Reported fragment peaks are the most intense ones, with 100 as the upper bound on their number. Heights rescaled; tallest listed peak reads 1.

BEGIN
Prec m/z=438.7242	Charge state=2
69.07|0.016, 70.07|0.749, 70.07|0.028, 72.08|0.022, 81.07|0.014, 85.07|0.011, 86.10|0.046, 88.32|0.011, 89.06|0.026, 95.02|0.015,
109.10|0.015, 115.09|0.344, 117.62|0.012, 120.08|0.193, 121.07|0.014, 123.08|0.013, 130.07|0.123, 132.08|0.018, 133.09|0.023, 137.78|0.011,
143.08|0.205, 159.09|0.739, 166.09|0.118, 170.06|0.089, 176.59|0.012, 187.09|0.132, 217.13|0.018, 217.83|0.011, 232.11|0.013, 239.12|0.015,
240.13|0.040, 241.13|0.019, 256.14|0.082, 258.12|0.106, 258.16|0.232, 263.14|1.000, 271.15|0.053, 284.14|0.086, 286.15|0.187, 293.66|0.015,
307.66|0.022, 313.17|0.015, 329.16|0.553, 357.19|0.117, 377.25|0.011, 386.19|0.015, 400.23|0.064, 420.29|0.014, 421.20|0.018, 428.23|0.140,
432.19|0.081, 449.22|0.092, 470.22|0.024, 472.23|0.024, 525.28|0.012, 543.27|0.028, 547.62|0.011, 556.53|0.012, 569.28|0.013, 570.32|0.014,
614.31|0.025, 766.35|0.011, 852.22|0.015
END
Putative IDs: {"AAWVWPF": 0.95}
Formula: C47H57N9O8
Monoisotopic mass: 875.4330 Da
Intensity explained: 82%
Protein's organism: Sordaria macrospora
Neutral mass: 875.434 Da
Fragment ions: 263.14 is y2, 70.07 is P immonium, 159.09 is W immonium, 329.16 is b3, 115.09 is a2, 258.16 is internal WV-CO, 143.08 is b2, 120.08 is F immonium, 286.15 is internal WV, 428.23 is b4, 166.09 is y1, 357.19 is internal AWV, 258.12 is internal AW, 449.22 is y3, 284.14 is internal WP, 256.14 is internal WP-CO, 400.23 is a4, 543.27 is internal AWVW, 614.31 is b5, 472.23 is internal WVW, 72.08 is V immonium

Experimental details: The material is from Sordaria macrospora. Mycelium grown 3 d in liquid BMM; anti-TagRFP-T immunoprecipitation on Protein G Dynabeads; SDS-PAGE, lanes cut into 4 pieces, tryptic in-gel digestion, C18 StageTips; nanoLC C18 94 min gradient, Q Exactive HF, top10 HCD DDA; MaxQuant LFQ. Sample details: material: mycelium; medium: biomalt maize medium (BMM), liquid; time: 3 days growth; extract: anti-TagRFP-T pulldown, in-gel tryptic digest. Digestion: trypsin. MS/MS acquired on Q Exactive HF. Fragment m/z values are singly charged equivalents where a charge could be assigned, and as recorded otherwise.